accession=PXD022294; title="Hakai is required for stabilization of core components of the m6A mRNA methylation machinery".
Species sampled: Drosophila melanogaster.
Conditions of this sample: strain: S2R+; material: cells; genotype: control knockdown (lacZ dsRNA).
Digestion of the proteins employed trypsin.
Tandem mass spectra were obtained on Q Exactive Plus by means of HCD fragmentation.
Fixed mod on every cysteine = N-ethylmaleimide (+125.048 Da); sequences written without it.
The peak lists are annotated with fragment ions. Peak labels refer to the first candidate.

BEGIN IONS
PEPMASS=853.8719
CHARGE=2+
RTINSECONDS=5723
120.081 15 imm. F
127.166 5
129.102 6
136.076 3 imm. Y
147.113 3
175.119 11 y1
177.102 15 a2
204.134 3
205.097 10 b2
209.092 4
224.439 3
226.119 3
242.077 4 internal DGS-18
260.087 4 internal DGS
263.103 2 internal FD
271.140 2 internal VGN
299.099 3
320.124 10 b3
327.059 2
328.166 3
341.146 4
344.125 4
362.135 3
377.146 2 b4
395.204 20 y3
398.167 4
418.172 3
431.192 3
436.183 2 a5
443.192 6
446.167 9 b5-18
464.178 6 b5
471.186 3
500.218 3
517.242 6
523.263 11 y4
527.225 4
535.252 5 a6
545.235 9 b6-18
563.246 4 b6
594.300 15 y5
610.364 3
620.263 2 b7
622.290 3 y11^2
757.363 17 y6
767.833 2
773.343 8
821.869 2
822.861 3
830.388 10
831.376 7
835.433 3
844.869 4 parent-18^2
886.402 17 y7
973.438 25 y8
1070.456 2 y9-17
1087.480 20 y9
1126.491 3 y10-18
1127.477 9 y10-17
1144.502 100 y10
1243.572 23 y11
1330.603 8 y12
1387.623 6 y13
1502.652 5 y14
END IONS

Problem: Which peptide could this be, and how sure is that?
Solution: GFDGSVGNSEYAQGYR
Certainty: near certain

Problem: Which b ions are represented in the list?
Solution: b2, b3, b4, b5, b6 and b7.

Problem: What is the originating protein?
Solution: Protein DOP1 homolog (CG15099, A1ZBE8), residues 1576 to 1591; it is shared, with other genes numbering 1.